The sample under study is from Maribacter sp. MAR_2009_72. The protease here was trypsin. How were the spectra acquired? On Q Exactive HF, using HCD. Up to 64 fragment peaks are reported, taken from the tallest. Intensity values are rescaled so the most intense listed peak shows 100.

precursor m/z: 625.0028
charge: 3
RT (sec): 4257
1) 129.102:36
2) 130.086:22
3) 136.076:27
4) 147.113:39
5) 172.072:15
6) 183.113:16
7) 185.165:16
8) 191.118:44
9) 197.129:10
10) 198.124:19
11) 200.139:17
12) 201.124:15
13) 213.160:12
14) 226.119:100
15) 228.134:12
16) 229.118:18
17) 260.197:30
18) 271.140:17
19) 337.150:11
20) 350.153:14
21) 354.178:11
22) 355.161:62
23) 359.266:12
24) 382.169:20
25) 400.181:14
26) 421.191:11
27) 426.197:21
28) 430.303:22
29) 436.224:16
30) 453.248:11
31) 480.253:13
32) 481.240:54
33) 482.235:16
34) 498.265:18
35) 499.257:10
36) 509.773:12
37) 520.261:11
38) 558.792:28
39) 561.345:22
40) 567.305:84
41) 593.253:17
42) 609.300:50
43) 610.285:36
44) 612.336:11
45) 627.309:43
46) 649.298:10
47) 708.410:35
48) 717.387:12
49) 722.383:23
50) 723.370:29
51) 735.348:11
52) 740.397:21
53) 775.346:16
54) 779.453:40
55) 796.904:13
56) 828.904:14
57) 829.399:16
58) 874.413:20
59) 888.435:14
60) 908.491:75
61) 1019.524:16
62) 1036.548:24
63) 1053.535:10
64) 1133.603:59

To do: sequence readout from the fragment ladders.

Precursor m/z = 625.0028, charge = 3+, neutral mass = 1871.987 Da.

Reading from the C-terminal end, the y series starts at water plus a proton (19.018):
y1 147.113: +128.095 = K
y2 260.197: +113.084 = L/I
y3 359.266: +99.069 = V
y4 430.303: +71.037 = A
y5 561.345: +131.042 = M
y6 708.410: +147.065 = F
y7 779.453: +71.043 = A
y8 908.491: +129.038 = E
y9 1036.548: +128.057 = Q
y10 1133.603: +97.055 = P
MH+ exceeds the last y ion by 739.39, corresponding to a stretch of undetermined residues

b fragments, read from the N-terminus, starting with one proton (1.007):
b2 228.134: +227.127 = a gap that fits A + R, or L/I + N, or Q + V (order open)
b 498.265: +270.131 = a gap that fits N + R (order open)
b 627.309: +129.044 = E
b 740.397: +113.088 = L/I

Combined: {227.127}{270.131}ELPQEAFMAVLK. These steps give only the mass of each gap. I and L are not distinguished.

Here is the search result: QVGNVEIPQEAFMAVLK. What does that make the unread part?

227.127: QV, 227.127 by calculation
270.131: GNV, 270.133 by calculation
Peptide mass: 1871.982 Da (calculated).

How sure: near certain
Fragment matches: 226.12 [int(PQ)], 567.31 [y10(2+)], 908.49 [y8], 355.16 [int(PQE)], 1133.60 [y10], 481.24 [b5-NH3], 609.30 [b6-H2O], 627.31 [b6], 779.45 [y7], 147.11 [y1], 129.10 [y1-H2O], 610.29 [b6-NH3], 708.41 [y6], 260.20 [y2], 723.37 [b7-NH3], 558.79 [y10-NH3(2+)], 1036.55 [y9], 722.38 [b7-H2O], 130.09 [y1-NH3], 561.35 [y5], 430.30 [y4], 740.40 [b7], 426.20 [int(PQEA)], 382.17 [b4-NH3], 198.12 [int(PQ-CO)], 229.12 [int(VE)], 498.27 [b5], 200.14 [a2], 271.14 [int(VGN)], 1019.52 [y9-NH3], 185.17 [int(VL-CO)], 172.07 [int(GN)], 201.12 [int(VE-CO)], 400.18 [int(GNVE)], 350.15 [int(AFM)], 480.25 [b5-H2O], 228.13 [b2], 359.27 [y3], 213.16 [int(VL)], 509.77 [y9-H2O(2+)], 337.15 [int(PQE-H2O)], 421.19 [int(AFMA)]